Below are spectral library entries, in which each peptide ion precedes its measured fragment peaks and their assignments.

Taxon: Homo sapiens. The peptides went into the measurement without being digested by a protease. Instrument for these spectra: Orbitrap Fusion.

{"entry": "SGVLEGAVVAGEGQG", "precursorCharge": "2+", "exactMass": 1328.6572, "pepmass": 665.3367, "peaks": [[102.055,95,"imm(E)"],[126.966,68],[133.006,84],[133.933,73],[135.980,70],[136.782,79],[150.615,76],[158.371,96],[158.645,85],[158.801,74],[167.459,84],[171.399,84],[173.470,907],[186.087,999,"y2-H2O"],[187.071,904,"y2-NH3"],[204.098,167,"y2"],[244.092,599,"y3-NH3"],[244.129,734,"b3"],[250.532,128],[258.107,210,"EGA internal"],[261.119,349,"y3"],[297.119,175,"EGQ-H2O internal"],[300.155,196,"LEG internal"],[315.127,159,"EGQ internal"],[332.156,146],[350.230,131],[357.176,201,"EGAV internal"],[357.213,182,"b4"],[360.454,121],[367.147,124],[423.186,142],[443.187,455],[447.185,227,"y5"],[449.438,132],[456.247,238],[462.028,139],[468.243,144,"b5-H2O"],[483.218,257],[518.221,686,"y6"],[542.255,272],[551.142,228],[596.305,516,"b7-H2O"],[614.316,879,"b7"],[617.290,289,"y7"],[641.323,169],[695.374,352,"b8-H2O"],[713.382,943,"b8"],[812.453,351,"b9"],[883.483,182,"b10"],[1184.644,199]]}
How sure: 99%

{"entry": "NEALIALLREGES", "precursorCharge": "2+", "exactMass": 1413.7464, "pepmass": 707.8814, "peaks": [[101.300,18],[101.310,18],[106.630,19],[112.184,31],[114.219,21],[120.080,64],[122.240,27],[136.075,32],[141.454,31],[145.117,30],[160.787,31],[167.462,33],[170.104,29],[173.473,521],[193.262,29],[201.949,33],[216.098,50,"a2"],[240.385,36],[244.092,325,"b2"],[246.678,39],[315.130,435,"b3"],[317.348,47],[391.952,52],[408.003,54],[428.213,245,"b4"],[434.372,42],[442.691,46],[480.713,44],[497.640,42],[577.258,64,"y5"],[612.328,68,"b6"],[636.280,58],[690.340,103,"y6"],[803.422,253,"y7"],[874.460,976,"y8"],[882.499,102],[987.544,999,"y9"],[1024.099,72],[1100.624,472,"y10"],[1171.666,436,"y11"]]}
How sure: 99%